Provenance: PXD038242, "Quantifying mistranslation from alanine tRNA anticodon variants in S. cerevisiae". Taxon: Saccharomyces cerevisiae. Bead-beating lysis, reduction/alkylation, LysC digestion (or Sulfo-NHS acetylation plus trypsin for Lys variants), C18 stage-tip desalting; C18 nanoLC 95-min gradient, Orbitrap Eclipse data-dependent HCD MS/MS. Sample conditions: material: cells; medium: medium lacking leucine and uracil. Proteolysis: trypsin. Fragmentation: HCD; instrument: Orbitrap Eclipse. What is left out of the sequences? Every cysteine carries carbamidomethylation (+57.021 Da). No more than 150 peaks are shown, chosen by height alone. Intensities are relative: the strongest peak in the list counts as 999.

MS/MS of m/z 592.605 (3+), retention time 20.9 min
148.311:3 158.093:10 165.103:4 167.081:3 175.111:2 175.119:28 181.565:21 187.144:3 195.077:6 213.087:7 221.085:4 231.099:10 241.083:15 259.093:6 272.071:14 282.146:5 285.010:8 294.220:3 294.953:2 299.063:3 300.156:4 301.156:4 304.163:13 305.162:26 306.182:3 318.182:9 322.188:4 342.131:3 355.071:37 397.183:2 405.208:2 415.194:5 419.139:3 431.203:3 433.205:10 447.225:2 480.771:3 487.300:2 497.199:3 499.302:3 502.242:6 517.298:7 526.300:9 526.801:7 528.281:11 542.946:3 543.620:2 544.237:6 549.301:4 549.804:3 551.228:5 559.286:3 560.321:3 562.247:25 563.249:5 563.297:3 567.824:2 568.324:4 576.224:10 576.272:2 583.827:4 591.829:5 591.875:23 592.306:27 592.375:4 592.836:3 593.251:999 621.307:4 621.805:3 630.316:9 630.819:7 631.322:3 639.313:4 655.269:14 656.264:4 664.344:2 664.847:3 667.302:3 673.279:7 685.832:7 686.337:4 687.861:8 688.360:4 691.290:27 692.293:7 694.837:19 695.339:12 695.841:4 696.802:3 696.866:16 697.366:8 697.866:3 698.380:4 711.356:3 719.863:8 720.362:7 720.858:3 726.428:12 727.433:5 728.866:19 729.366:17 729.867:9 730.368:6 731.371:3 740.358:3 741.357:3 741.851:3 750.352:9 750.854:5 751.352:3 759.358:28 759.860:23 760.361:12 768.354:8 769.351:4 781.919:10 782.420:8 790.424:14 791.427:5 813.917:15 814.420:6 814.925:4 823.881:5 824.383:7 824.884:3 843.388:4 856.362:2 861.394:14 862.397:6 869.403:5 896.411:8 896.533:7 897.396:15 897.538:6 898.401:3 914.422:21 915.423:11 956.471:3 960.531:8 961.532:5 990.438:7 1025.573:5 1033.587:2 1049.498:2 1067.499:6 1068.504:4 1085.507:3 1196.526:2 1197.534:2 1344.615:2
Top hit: EEEERLEK(+42.01)EEEER 0.99
Elemental formula: C71H114N20O33; Calculated mass: 1774.7857 Da; Matched intensity: 21%; Protein: Eukaryotic translation initiation factor 5B (FUN12, P39730); Location: 192-204; Stretches of unproven order: none
What each peak is: 175.119 = y1 | 304.163 = y2 | 433.205 = y3 | 562.247 = y4 | 691.290 = y5 | 861.394 = y6 | 431.203 = y6++ | 990.438 = y7 | 630.316 = y9++ | 694.837 = y10++ | 759.358 = y11++ | 823.881 = y12++ | 259.093 = b2 | 673.279 = b5 | 1085.507 = b8 | 158.093 = y1-NH3 | 415.194 = y3-H2O | 544.237 = y4-H2O | 843.388 = y6-H2O | 621.307 = y9-H2O++ | 685.832 = y10-H2O++ | 750.352 = y11-H2O++ | 241.083 = b2-H2O | 655.269 = b5-H2O | 768.354 = b6-H2O | 897.396 = b7-H2O | 1067.499 = b8-H2O | 231.099 = a2 | 282.146 = internal EK(+42.01)-H2O | 300.156 = internal EK(+42.01) | 528.281 = internal EERL | 563.249 = y4 isotope | 621.805 = y9-H2O++ isotope | 630.819 = y9++ isotope | 631.322 = y9++ 2nd isotope | 686.337 = y10-H2O++ isotope | 692.293 = y5 isotope | 695.339 = y10++ isotope | 695.841 = y10++ 2nd isotope | 750.854 = y11-H2O++ isotope | 751.352 = y11-H2O++ 2nd isotope | 759.860 = y11++ isotope | 760.361 = y11++ 2nd isotope | 769.351 = b6-H2O isotope | 824.383 = y12++ isotope | 824.884 = y12++ 2nd isotope | 862.397 = y6 isotope | 898.401 = b7-H2O isotope | 1068.504 = b8-H2O isotope